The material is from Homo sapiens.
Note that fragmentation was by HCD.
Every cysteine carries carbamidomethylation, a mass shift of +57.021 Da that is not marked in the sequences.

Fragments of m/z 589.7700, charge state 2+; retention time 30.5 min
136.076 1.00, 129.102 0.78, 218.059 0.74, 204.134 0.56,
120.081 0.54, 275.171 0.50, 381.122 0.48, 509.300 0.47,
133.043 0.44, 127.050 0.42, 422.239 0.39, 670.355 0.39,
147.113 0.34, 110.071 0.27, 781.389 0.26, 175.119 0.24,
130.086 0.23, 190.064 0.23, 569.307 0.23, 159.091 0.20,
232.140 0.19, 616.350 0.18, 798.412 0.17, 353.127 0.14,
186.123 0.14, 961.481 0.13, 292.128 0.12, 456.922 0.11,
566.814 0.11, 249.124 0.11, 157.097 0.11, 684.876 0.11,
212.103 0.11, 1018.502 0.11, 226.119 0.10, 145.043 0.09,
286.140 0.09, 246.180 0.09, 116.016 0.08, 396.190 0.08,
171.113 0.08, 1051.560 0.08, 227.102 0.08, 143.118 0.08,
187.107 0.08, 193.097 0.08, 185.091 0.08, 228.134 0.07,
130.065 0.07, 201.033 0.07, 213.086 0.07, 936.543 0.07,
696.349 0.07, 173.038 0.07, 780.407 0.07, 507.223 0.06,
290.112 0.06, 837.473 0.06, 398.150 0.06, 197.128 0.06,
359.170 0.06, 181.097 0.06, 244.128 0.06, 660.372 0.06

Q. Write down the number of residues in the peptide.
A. It has 10 residues.

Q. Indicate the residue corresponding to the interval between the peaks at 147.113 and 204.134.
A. That is a gap of 57.021, so it matches glycine (G) (residue mass 57.021).

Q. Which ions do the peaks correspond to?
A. 147.113 y1 | 204.134 y2 | 275.171 y3 | 422.239 y4 | 569.307 y5 | 670.355 y6 | 798.412 y7 | 961.481 y8 | 1018.502 y9 | 218.059 b2 | 381.122 b3 | 129.102 y1-H2O | 130.086 y1-NH3 | 186.123 y2-H2O | 187.107 y2-NH3 | 780.407 y7-H2O | 781.389 y7-NH3 | 133.043 a1 | 190.064 a2 | 353.127 a3 | 249.124 int. TF | 292.128 int. YQ | 396.190 int. TFF | 120.081 immonium F | 136.076 immonium Y

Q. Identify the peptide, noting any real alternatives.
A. CGYQTFFAGK
Estimated confidence: 99%